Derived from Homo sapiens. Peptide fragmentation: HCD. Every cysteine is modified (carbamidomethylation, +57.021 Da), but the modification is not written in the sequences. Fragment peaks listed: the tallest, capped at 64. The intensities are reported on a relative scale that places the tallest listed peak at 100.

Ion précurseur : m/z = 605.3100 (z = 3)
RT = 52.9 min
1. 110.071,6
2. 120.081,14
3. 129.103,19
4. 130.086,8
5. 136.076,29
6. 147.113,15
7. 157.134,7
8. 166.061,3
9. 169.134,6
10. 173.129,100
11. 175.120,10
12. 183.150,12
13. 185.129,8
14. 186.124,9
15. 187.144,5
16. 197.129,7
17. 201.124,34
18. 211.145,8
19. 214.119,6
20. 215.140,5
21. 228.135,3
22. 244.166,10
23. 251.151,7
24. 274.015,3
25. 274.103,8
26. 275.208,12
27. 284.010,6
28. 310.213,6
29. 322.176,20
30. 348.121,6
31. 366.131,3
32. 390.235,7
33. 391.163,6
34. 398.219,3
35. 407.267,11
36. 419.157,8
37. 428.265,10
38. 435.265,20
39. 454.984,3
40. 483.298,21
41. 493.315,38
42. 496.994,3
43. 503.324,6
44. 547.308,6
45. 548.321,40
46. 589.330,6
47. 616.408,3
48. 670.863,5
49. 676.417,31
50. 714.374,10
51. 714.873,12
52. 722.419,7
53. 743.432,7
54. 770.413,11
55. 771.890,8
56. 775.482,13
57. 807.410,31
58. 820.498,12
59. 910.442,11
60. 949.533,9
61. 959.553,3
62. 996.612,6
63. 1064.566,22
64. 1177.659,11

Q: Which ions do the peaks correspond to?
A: 147.113: y_1 +K, 275.208: y_2 +K, 390.235: y_3 +D, 503.324: y_4 +L, 616.408: y_5 +L, 820.498: y_7 +GF, 949.533: y_8 +E, 1064.566: y_9 +D, 1177.659: y_10 +L, 589.330: y_10++, 670.863: y_11++ +Y, 714.374: y_12++ +S, 771.890: y_13++ +D, 807.410: y_14++ +A, 201.124: b_2 +SL, 129.103: y_1-H2O, 130.086: y_1-NH3, 173.129: a_2, 244.166: a_3, 157.134: int. LA-CO, 185.129: int. LA, 274.103: int. ADS, 348.121: int. DSY-H2O, 366.131: int. DSY, 120.081: imm. F, 136.076: imm. Y, 714.873: y_12++ M+1

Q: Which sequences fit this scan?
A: SLADSYLDEGFLLDKK (fairly high, 90%)

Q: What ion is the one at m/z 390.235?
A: The ion observed at m/z 390.235 is y_3. It represents the last 3 residues (DKK), charge 1+.